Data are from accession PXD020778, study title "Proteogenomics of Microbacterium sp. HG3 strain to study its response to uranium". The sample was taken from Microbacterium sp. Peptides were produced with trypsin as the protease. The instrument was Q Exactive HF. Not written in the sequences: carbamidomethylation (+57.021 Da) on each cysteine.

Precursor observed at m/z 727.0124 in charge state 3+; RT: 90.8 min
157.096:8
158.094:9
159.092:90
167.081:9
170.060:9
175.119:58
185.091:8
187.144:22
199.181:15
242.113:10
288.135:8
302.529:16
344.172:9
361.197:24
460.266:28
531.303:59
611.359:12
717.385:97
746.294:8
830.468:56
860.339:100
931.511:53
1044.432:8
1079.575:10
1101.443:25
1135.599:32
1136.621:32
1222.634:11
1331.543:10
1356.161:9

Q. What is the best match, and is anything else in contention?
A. {"SEERDENPSGFTLWAVWR": "99%"}

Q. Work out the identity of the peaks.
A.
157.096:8 [PS-CO internal]
158.094:9 [y(1)-NH3]
159.092:90 [immonium W]
167.081:9 [PS-H2O internal]
170.060:9 [none]
175.119:58 [y(1)]
185.091:8 [PS internal]
187.144:22 [none]
199.181:15 [none]
242.113:10 [PSG internal]
288.135:8 [none]
302.529:16 [none]
344.172:9 [y(2)-NH3]
361.197:24 [y(2)]
460.266:28 [y(3)]
531.303:59 [y(4)]
611.359:12 [none]
717.385:97 [y(5)]
746.294:8 [b(6)]
830.468:56 [y(6)]
860.339:100 [b(7)]
931.511:53 [y(7)]
1044.432:8 [b(9)]
1079.575:10 [none]
1101.443:25 [b(10)]
1135.599:32 [y(9)]
1136.621:32 [none]
1222.634:11 [y(10)]
1331.543:10 [b(12)-H2O]
1356.161:9 [none]

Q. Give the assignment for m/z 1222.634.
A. It is y(10) at m/z 1222.634: the last 10 residues (SGFTLWAVWR), charge 1+.

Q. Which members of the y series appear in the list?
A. y1, y2, y3, y4, y5, y6, y7, y9 and y10.

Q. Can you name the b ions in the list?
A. b6, b7, b9 and b10.